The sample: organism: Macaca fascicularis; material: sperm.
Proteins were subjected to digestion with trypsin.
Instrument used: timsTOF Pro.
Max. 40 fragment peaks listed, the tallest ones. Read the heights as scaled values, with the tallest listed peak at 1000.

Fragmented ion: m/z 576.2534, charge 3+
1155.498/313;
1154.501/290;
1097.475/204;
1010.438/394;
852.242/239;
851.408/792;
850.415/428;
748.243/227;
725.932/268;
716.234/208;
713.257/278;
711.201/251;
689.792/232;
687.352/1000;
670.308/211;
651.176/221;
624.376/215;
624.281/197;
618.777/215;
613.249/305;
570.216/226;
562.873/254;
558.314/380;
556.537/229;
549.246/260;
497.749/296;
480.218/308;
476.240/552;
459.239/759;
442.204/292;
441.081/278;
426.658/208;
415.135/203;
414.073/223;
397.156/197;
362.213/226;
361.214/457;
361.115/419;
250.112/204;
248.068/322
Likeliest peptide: LDMNVGSC(+57.02)YEVHFR
Conf.: 99%
Chemical formula: C74H111N21O23S2; Calculated mass: 1725.7603 Da; Error: -12.7 ppm; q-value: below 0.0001
Peak identities:
1155.498/313 <y9 M+1>;
1154.501/290 <y9>;
1097.475/204 <y8>;
1010.438/394 <y7>;
852.242/239 <unknown>;
851.408/792 <unknown>;
850.415/428 <y6>;
748.243/227 <unknown>;
725.932/268 <unknown>;
716.234/208 <unknown>;
713.257/278 <unknown>;
711.201/251 <unknown>;
689.792/232 <unknown>;
687.352/1000 <y5>;
670.308/211 <unknown>;
651.176/221 <unknown>;
624.376/215 <unknown>;
624.281/197 <unknown>;
618.777/215 <y10-NH3++>;
613.249/305 <b6-NH3>;
570.216/226 <unknown>;
562.873/254 <unknown>;
558.314/380 <y4>;
556.537/229 <unknown>;
549.246/260 <y8++>;
497.749/296 <unknown>;
480.218/308 <unknown>;
476.240/552 <unknown>;
459.239/759 <y3>;
442.204/292 <unknown>;
441.081/278 <unknown>;
426.658/208 <unknown>;
415.135/203 <unknown>;
414.073/223 <unknown>;
397.156/197 <unknown>;
362.213/226 <unknown>;
361.214/457 <unknown>;
361.115/419 <int. DMN>;
250.112/204 <unknown>;
248.068/322 <unknown>